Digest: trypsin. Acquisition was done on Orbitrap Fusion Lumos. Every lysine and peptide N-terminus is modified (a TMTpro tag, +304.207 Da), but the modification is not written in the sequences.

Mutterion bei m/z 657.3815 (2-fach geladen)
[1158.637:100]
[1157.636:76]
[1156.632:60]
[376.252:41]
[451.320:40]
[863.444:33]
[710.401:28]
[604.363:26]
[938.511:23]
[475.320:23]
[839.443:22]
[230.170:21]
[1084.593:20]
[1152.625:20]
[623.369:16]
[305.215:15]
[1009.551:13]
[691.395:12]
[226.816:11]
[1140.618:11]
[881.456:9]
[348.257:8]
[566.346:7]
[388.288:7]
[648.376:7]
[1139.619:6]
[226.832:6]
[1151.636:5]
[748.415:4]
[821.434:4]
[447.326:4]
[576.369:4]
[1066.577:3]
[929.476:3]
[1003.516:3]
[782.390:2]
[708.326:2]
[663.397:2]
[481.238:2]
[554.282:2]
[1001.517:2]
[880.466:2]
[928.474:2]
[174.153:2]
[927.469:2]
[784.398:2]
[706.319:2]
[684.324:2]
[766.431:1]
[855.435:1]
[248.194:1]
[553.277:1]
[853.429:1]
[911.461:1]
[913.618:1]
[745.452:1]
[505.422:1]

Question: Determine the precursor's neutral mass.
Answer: The value is 1312.748 Da, the product of (m/z − 1.00728) and 2.

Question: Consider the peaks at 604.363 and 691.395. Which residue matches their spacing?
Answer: The two peaks differ by 87.032; this matches serine (S), residue mass 87.032.

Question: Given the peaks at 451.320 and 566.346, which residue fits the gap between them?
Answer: The observed gap, 115.026, agrees with the residue mass of aspartate (D), 115.027.

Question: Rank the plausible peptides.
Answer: {"AVESGDK": 0.99}

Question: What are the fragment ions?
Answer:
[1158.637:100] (none)
[1157.636:76] (none)
[1156.632:60] (none)
[376.252:41] (b1)
[451.320:40] (y1)
[863.444:33] (b6)
[710.401:28] (y4)
[604.363:26] (b3)
[938.511:23] (y6)
[475.320:23] (b2)
[839.443:22] (y5)
[230.170:21] (none)
[1084.593:20] (none)
[1152.625:20] (none)
[623.369:16] (y3)
[305.215:15] (intact tag)
[1009.551:13] (none)
[691.395:12] (b4)
[226.816:11] (none)
[1140.618:11] (none)
[881.456:9] (none)
[348.257:8] (a1)
[566.346:7] (y2)
[388.288:7] (none)
[648.376:7] (precursor-H2O++)
[1139.619:6] (none)
[226.832:6] (none)
[1151.636:5] (none)
[748.415:4] (b5)
[821.434:4] (y5-H2O)
[447.326:4] (a2)
[576.369:4] (a3)
[1066.577:3] (none)
[929.476:3] (none)
[1003.516:3] (none)
[782.390:2] (none)
[708.326:2] (none)
[663.397:2] (a4)
[481.238:2] (none)
[554.282:2] (none)
[1001.517:2] (none)
[880.466:2] (none)
[928.474:2] (none)
[174.153:2] (none)
[927.469:2] (none)
[784.398:2] (none)
[706.319:2] (none)
[684.324:2] (none)
[766.431:1] (none)
[855.435:1] (none)
[248.194:1] (none)
[553.277:1] (none)
[853.429:1] (none)
[911.461:1] (none)
[913.618:1] (none)
[745.452:1] (none)
[505.422:1] (none)

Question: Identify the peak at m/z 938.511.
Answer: m/z 938.511 corresponds to y6, i.e. the last 6 residues (VESGDK), charge 1+.